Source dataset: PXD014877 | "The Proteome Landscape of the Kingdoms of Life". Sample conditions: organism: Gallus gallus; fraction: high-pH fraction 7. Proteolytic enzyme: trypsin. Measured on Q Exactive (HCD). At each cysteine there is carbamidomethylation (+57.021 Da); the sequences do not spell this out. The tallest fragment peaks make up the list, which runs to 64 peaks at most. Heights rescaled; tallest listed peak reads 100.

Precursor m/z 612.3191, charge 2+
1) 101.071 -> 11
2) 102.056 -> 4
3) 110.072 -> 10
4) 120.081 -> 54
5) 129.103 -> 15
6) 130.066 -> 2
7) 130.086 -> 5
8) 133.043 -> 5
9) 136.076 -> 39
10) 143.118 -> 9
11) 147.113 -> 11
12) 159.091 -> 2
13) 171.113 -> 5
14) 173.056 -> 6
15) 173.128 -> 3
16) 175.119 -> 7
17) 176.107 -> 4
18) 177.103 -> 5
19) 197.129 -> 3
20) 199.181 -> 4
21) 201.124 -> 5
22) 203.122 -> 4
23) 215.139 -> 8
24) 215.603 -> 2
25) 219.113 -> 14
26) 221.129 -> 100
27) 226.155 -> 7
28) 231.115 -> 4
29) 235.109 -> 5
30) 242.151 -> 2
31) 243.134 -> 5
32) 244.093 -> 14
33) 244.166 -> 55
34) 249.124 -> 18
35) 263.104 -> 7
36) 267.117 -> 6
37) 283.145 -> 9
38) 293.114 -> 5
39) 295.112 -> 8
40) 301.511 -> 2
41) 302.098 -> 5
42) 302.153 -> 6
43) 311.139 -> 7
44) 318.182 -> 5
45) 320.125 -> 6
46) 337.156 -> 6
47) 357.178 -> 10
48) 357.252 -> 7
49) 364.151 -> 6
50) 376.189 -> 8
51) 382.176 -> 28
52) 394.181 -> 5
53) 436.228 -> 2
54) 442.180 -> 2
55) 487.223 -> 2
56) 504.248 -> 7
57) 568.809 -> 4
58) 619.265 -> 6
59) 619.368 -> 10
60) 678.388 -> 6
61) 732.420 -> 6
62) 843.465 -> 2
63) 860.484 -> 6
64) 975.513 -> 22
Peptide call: TFDQLFDIPK
Conf.: 99%
Modified residues: none
Elemental formula: C58H86N12O17
Precursor mass error: +0.2 ppm
Intensity explained: 58%
Cleavages seen: 6 of 9
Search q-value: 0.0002
Measured neutral mass: 1222.624 Da
What each peak is: y_1+ at 147.113; y_2+ at 244.166; y_3+ at 357.252; y_6+ at 732.420; y_7+ at 860.484; y_8+ at 975.513; b_2+ at 249.124; b_3+ at 364.151; y_1-H2O+ at 129.103; y_1-NH3+ at 130.086; y_2-H2O+ at 226.155; y_7-NH3+ at 843.465; b_2-H2O+ at 231.115; a_2+ at 221.129; internal FD-CO at 235.109; internal QL at 242.151; internal DQ at 244.093; internal FD at 263.104; internal DQL at 357.178; internal LFD at 376.189; internal FDQL at 504.248; imm. Q at 101.071; imm. F at 120.081